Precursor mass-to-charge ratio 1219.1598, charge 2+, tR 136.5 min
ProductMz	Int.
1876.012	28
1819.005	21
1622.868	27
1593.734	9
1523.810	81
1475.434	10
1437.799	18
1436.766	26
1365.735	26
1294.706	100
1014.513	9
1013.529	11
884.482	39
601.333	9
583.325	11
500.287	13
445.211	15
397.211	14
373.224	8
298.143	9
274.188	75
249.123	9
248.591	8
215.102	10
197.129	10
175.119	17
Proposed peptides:
1. VDVTFGPVVSAAPALEPEVLGDVR (99%)
PTMs: none; Formula: C110H177N27O35; Calculated mass: 2436.2900 Da; Share of listed intensity explained: 81%; Cleavages seen: 12 of 23; Taxon: Mus musculus; Measured neutral mass: 2436.305 Da; Stretches of unproven order: V1-D2, V3-F5, P7-V8, P13-L15, P17-D22
Identified fragments:
y1: 175.119
int(PV): 197.129
b2: 215.102
int(TF): 249.123
y2: 274.188
b4-18: 397.211
y8: 884.482
y9: 1013.529
y12: 1294.706
y13: 1365.735
y14: 1436.766
y15: 1523.810
y16: 1622.868
y18: 1819.005
y19: 1876.012

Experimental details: This sample is of Mus musculus origin. The digestion used trypsin. Mass spectrometer: Q Exactive Plus. Fragmentation method: HCD.